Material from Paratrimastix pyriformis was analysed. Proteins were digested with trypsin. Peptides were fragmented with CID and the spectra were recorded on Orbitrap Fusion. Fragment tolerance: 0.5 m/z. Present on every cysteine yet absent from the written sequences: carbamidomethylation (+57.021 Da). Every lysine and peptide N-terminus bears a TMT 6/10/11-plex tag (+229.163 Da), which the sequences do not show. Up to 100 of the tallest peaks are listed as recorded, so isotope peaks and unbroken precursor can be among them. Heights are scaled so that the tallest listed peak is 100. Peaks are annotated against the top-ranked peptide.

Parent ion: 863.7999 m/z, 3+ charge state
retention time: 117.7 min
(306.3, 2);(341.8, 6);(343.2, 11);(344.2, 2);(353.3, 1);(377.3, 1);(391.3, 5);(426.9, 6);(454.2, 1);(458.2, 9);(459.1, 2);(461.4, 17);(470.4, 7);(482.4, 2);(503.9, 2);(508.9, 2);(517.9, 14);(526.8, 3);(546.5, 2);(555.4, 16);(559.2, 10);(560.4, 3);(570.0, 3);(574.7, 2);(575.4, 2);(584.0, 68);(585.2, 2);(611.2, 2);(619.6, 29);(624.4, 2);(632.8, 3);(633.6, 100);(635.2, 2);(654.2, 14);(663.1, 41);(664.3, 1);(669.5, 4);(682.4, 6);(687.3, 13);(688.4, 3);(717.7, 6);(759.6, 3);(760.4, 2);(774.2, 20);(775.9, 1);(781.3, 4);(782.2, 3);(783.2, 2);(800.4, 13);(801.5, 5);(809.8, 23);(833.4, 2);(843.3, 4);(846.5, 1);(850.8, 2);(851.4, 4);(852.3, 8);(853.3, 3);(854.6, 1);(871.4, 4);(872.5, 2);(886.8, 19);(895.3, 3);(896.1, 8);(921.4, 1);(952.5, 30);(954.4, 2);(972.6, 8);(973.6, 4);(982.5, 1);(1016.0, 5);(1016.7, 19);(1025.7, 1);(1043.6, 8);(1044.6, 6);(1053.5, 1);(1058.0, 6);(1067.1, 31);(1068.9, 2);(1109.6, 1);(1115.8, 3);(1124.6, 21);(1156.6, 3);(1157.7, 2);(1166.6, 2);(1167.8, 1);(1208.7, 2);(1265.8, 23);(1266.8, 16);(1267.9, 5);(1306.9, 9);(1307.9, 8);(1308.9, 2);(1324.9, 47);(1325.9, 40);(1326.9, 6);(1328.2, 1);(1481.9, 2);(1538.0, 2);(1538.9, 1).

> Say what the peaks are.
b4 2+: 341.8
y3: 343.2
b5 2+: 391.3
b6 2+: 426.9
y4: 458.2
y4 M+1: 459.1
b7-H2O 2+: 461.4
b7 2+: 470.4
b8-H2O 2+: 517.9
b8 2+: 526.8
b9 2+: 555.4
y5: 559.2
y5 M+1: 560.4
b10 2+: 584.0
b11 2+: 633.6
y13 2+: 663.1
b4: 682.4
y6: 687.3
y6 M+1: 688.4
b13 2+: 717.7
b14 2+: 774.2
b5: 781.3
y7: 800.4
y7 M+1: 801.5
b15 2+: 809.8
b6: 852.3
b6 M+1: 853.3
y8: 871.4
y8 M+1: 872.5
b18 2+: 952.5
y9: 972.6
y9 M+1: 973.6
b19 2+: 1016.0
y10: 1043.6
y10 M+1: 1044.6
b21 2+: 1124.6
y11: 1156.6
y11 M+1: 1157.7
y13: 1324.9
y13 M+1: 1325.9

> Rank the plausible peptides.
  DHEAVASLGGVPAIATALQTDPAR | 99%

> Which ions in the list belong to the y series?
y3, y4, y5, y6, y7, y8, y9, y10, y11 and y13.

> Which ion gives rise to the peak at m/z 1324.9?
The ion observed at m/z 1324.9 is y13. It represents the last 13 residues (PAIATALQTDPAR), charge 1+.

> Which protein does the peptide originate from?
Ion-transporting P-type ATPase (PAPYR_761, A0ABQ8UUE7), residues 29 to 52.

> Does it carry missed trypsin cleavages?
Missed sites: 0.